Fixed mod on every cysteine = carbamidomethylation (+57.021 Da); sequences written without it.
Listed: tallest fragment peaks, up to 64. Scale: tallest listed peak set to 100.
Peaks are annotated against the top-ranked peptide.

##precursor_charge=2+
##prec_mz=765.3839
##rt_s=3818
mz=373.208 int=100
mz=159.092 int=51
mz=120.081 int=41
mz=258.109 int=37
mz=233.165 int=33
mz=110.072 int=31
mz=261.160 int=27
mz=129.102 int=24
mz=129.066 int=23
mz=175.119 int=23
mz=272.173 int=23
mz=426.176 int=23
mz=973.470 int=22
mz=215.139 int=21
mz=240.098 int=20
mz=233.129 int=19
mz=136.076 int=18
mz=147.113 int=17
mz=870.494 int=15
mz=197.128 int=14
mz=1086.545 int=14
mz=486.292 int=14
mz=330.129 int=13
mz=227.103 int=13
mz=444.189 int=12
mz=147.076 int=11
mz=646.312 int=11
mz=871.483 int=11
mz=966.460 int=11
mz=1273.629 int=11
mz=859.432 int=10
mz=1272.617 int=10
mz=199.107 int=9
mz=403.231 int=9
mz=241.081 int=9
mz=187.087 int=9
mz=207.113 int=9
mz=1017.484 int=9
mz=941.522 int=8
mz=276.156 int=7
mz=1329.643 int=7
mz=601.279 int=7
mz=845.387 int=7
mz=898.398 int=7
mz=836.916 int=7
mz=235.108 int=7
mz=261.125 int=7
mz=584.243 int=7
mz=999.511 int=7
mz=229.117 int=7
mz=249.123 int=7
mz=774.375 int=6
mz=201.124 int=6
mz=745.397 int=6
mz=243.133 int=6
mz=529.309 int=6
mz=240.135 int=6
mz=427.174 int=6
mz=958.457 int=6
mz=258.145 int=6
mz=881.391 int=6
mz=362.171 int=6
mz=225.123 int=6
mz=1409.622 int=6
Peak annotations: y1 +K at 147.113; y2 +E at 276.156; y3 +P at 373.208; y4 +I at 486.292; y6 +MQ at 745.397; y7 +N at 859.432; y8 +N at 973.470; b2 +EQ at 258.109; b3 +W at 444.189; y1-H2O at 129.102; y2-H2O at 258.145; b2-H2O at 240.098; b2-NH3 at 241.081; b3-H2O at 426.176; b7-H2O at 898.398; immonium W at 159.092
Top candidate: EQWLNNMQIPEK 0.90
Chemical formula: C67H104N18O21S; Theoretical neutral mass: 1528.7344 Da; Source protein: Spectrin beta chain, non-erythrocytic 1 (Sptbn1, Q62261); Protein positions: 869-880; Taxon: Mus musculus; Neutral mass: 1528.753 Da; Residues whose order the peaks leave open: E1-Q2, M7-Q8

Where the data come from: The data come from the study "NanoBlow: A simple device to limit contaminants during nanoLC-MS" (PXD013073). The sample material stems from Mus musculus. Experimental condition: material: brain tryptic digest; dose: 100 ng peptide injected. Peptides were produced with trypsin as the protease. Instrument used: Q Exactive. Fragmentation used: HCD.